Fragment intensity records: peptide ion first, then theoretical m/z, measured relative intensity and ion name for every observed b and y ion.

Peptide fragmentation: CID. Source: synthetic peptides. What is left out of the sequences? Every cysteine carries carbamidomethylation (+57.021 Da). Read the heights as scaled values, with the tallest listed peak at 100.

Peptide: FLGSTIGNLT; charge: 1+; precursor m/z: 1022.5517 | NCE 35
318.181 : 1 (b(3))
506.261 : 2 (b(5))
517.298 : 6 (y(5))
618.346 : 5 (y(6))
619.345 : 10 (b(6))
676.366 : 2 (b(7))
705.378 : 3 (y(7))
762.399 : 12 (y(8))
790.409 : 16 (b(8))
875.483 : 9 (y(9))
903.493 : 100 (b(9))

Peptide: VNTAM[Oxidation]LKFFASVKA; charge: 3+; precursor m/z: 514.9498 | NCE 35
311.682 : 12 (y(6)++)
385.216 : 25 (y(7)++)
387.713 : 25 (b(7)++)
404.250 : 38 (y(4))
449.263 : 25 (y(8)++)
461.247 : 38 (b(8)++)
475.287 : 88 (y(5))
505.805 : 88 (y(9)++)
534.781 : 38 (b(9)++)
570.299 : 38 (b(10)++)
579.323 : 25 (y(10)++)
622.356 : 25 (y(6))
646.323 : 25 (b(6))
727.397 : 100 (b(13)++)
769.424 : 25 (y(7))
921.486 : 12 (b(8))

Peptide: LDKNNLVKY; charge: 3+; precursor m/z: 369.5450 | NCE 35
182.081 : 11 (y(1))
205.126 : 2 (y(3)++)
229.118 : 9 (b(2))
261.668 : 7 (y(4)++)
293.153 : 4 (b(5)++)
310.176 : 10 (y(2))
318.689 : 7 (y(5)++)
349.695 : 28 (b(6)++)
357.213 : 17 (b(3))
409.245 : 100 (y(3))
439.758 : 23 (y(7)++)
463.277 : 2 (b(8)++)
471.256 : 3 (b(4))
497.272 : 97 (y(8)++)
522.329 : 6 (y(4))
585.299 : 14 (b(5))
797.452 : 2 (b(7))

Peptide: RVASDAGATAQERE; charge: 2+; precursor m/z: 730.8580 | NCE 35
304.162 : 2 (y(2))
414.246 : 2 (b(4))
415.212 : 1 (b(9)++)
431.207 : 1 (y(8)++)
433.204 : 2 (y(3))
529.273 : 79 (b(5))
600.310 : 2 (b(6))
632.300 : 1 (y(5))
657.331 : 7 (b(7))
804.385 : 1 (y(7))
829.416 : 2 (b(9))
861.406 : 2 (y(8))
900.453 : 2 (b(10))
932.443 : 100 (y(9))
1028.512 : 2 (b(11))
1047.470 : 3 (y(10))
1157.555 : 4 (b(12))

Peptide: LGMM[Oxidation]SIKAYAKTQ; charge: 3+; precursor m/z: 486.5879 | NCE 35
171.113 : 2 (b(2))
248.124 : 1 (y(2))
341.182 : 2 (y(6)++)
376.219 : 2 (y(3))
405.229 : 6 (y(7)++)
424.722 : 2 (b(8)++)
447.256 : 10 (y(4))
449.189 : 3 (b(4))
461.771 : 2 (y(8)++)
505.287 : 5 (y(9)++)
506.254 : 2 (b(9)++)
578.805 : 9 (y(10)++)
605.820 : 1 (b(11)++)
610.320 : 6 (y(5))
644.325 : 37 (y(11)++)
649.305 : 2 (b(6))
656.344 : 4 (b(12)++)
672.836 : 100 (y(12)++)
681.357 : 7 (y(6))
777.400 : 2 (b(7))
848.437 : 1 (b(8))

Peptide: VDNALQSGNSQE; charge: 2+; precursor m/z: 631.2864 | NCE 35
276.119 : 6 (y(2))
329.146 : 6 (b(3))
363.151 : 17 (y(3))
400.183 : 19 (b(4))
477.194 : 4 (y(4))
513.267 : 68 (b(5))
534.215 : 28 (y(5))
621.247 : 100 (y(6))
641.325 : 49 (b(6))
728.357 : 19 (b(7))
749.306 : 85 (y(7))
785.379 : 2 (b(8))
862.390 : 26 (y(8))
899.422 : 15 (b(9))
933.427 : 6 (y(9))
986.454 : 6 (b(10))
1114.512 : 13 (b(11))